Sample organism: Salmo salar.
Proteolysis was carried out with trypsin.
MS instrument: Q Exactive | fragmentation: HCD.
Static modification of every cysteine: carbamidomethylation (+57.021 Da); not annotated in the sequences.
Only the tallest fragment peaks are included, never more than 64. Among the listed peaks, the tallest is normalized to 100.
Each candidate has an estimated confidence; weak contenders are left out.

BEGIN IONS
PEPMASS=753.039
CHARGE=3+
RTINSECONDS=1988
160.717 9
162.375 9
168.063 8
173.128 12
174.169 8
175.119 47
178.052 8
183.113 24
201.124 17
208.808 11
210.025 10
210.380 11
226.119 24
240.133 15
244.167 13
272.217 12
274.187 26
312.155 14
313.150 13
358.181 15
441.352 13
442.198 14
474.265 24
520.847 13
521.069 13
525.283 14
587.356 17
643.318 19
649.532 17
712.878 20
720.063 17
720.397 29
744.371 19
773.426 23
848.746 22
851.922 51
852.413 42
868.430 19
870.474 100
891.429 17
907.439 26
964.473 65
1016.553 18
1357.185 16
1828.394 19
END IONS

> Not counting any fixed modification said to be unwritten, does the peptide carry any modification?
None.

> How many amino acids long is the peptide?
The peptide is 19 residues long.

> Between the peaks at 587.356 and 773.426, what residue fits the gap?
gap=186.070; residue=tryptophan (W); residue mass=186.079

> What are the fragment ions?
| m/z | ion |
|---|---|
| 175.119 | y1 |
| 274.187 | y2 |
| 474.265 | y4 |
| 587.356 | y5 |
| 773.426 | y6 |
| 870.474 | y7 |
| 851.922 | y14^2 |
| 964.473 | y16^2 |
| 643.318 | y16^3 |
| 201.124 | b2 |
| 907.439 | y15-17^2 |
| 183.113 | b2-18 |
| 312.155 | b3-18 |
| 173.128 | a2 |
| 226.119 | PQ internal |
| 313.150 | PQS internal |

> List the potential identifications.
LSEPQSETEEEKPWIAEVR
Chance of being right: 99%